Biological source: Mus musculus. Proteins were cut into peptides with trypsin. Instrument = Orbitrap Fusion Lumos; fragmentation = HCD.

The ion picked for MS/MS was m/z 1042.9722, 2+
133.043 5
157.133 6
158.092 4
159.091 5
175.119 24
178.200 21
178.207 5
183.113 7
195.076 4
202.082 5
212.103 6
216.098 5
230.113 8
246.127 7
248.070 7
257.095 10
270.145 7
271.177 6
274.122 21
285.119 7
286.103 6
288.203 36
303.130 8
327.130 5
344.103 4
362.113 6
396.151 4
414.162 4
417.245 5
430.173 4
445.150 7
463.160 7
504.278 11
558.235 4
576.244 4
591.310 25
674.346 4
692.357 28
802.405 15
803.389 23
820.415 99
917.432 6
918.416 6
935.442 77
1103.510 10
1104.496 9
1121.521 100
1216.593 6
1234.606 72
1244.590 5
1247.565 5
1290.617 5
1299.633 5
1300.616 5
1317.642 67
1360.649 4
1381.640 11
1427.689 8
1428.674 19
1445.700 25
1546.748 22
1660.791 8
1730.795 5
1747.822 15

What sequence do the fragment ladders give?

The precursor ion at m/z 1042.9722 carries charge 2+, so its neutral mass is 2083.930 Da.

The y series is read from the C-terminus and starts from water plus a proton (19.018):
y1 175.119: +156.101 = R
y2 288.203: +113.084 = L/I
y3 417.245: +129.042 = E
y4 504.278: +87.033 = S
y5 591.310: +87.032 = S
y6 692.357: +101.047 = T
y7 820.415: +128.058 = Q
y8 935.442: +115.027 = D
y9 1121.521: +186.079 = W
y10 1234.606: +113.085 = L/I
y11 1381.640: +147.034 = M(+15.99)
From the final y ion to the whole peptide (MH+): 703.30 = a gap, left open

b series (read from the N-terminus; start 1.007, a proton):
b2 274.122: +273.115 = possibly C(+57.02) + L/I, or S + W
b ion 576.244: +302.122 = a gap, left open

Given the precursor mass, the b ion at 576.244 and the y ion at 1381.640 break bonds that are 128.06 apart: Q

That gives {273.115}{302.122}QM(+15.99)LWDQTSSELR; these steps do not settle the rest. Any L could be I.

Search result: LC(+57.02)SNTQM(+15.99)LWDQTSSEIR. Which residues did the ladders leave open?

Gap 273.115 -> LC(+57.02) (273.115)
Gap 302.122 -> SNT (302.123)
Its calculated mass is 2083.930 Da, and the precursor gives 2083.930.

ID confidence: very strong
Ion assignments:
175.119	y1
288.203	y2
417.245	y3
504.278	y4
591.310	y5
692.357	y6
820.415	y7
935.442	y8
1121.521	y9
1234.606	y10
1381.640	y11
274.122	b2
576.244	b5
158.092	y1-NH3
271.177	y2-NH3
674.346	y6-H2O
802.405	y7-H2O
803.389	y7-NH3
917.432	y8-H2O
918.416	y8-NH3
1103.510	y9-H2O
1104.496	y9-NH3
1216.593	y10-H2O
1317.642	y11-CH4SO
1445.700	y12-CH4SO
1546.748	y13-CH4SO
1660.791	y14-CH4SO
1747.822	y15-CH4SO
558.235	b5-H2O
246.127	a2
202.082	int(SN)
212.103	int(TQ-H2O)
216.098	int(NT)
230.113	int(TQ)
248.070	int(C(+57.02)S)
285.119	int(SNT-H2O)
303.130	int(SNT)
344.103	int(C(+57.02)SN-H2O)
362.113	int(C(+57.02)SN)
430.173	int(WDQ)
463.160	int(C(+57.02)SNT)
133.043	imm C(cam)
159.091	imm W